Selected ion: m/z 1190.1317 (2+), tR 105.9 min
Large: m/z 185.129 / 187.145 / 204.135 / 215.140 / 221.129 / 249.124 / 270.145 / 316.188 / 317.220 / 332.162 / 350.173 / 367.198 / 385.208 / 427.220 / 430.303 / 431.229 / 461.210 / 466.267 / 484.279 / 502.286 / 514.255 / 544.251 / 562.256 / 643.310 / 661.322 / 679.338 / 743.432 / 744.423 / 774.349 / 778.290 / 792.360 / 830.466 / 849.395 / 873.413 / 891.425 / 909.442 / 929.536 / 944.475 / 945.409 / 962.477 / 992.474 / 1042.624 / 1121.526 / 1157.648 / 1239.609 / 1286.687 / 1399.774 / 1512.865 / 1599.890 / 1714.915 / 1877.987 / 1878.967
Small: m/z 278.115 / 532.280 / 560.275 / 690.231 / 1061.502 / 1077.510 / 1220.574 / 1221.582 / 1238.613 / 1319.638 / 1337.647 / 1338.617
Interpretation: TLTSVYDSILEDIVSPSEIIGK, 99%
Precursor mass error: +0.8 ppm; Matched intensity: 58%; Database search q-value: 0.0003; From protein: 40S ribosomal protein S7 (PF3D7_1302800, Q8IET7); Protein's organism: Plasmodium falciparum; Order taken from the database: T1-L2, S4-V5, P16-E18, G21-K22
Assignments: 187.145: a2, 204.135: y2, 215.140: b2, 316.188: b3, 317.220: y3, 332.162: int SVY-H2O, 350.173: int SVY, 385.208: b4-H2O, 427.220: int PSEI, 430.303: y4, 484.279: b5-H2O, 502.286: b5, 743.432: y7, 830.466: y8, 849.395: b8-H2O, 929.536: y9, 962.477: b9-H2O, 1042.624: y10, 1157.648: y11, 1286.687: y12, 1319.638: b12-H2O, 1337.647: b12, 1399.774: y13, 1512.865: y14, 1599.890: y15, 1714.915: y16, 1877.987: y17

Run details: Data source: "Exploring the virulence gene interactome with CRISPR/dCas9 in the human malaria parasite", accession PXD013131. Sample from Plasmodium falciparum 3D7. Sample conditions: strain: 3D7. The digest was prepared with trypsin. Instrument and fragmentation method: Q Exactive HF-X, HCD.